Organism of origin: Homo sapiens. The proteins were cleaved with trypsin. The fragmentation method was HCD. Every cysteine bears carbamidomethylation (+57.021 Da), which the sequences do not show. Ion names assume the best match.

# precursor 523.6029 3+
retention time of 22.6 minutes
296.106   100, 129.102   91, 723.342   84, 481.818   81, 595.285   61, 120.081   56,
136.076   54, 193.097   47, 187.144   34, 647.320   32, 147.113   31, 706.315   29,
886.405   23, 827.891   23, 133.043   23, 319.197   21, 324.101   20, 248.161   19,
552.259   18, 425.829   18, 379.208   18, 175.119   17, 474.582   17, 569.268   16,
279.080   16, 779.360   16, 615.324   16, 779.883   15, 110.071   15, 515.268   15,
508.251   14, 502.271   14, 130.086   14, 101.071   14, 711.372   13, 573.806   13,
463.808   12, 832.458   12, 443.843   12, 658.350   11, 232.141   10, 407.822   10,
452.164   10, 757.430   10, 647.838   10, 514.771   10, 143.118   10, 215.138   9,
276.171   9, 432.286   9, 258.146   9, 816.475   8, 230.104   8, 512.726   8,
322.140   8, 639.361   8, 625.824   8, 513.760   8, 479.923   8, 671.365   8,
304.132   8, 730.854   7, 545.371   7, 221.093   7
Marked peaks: 147.113 (y1 +K) | 248.161 (y2 +T) | 319.197 (y3 +A) | 432.286 (y4 +I) | 545.371 (y5 +L) | 573.806 (y11++) | 647.320 (y12++ +M(ox)) | 711.372 (y13++ +K) | 474.582 (y13+++) | 276.171 (b2 +FK) | 512.726 (b9++) | 569.268 (b10++ +L) | 129.102 (y1-H2O) | 130.086 (y1-NH3) | 615.324 (y12-CH4SO++) | 502.271 (p-CH4SO+++) | 120.081 (imm(F))
Candidates:
1. FKM(ox)ADKDGDLIATK	99%
Molecular formula: C68H113N17O23S
Theoretical neutral mass: 1567.7916 Da
Cleavages seen: 8 of 13
Protein match: Calumenin (CALU, O43852)
Neutral mass: 1567.787 Da
Order taken from the database: A4-D9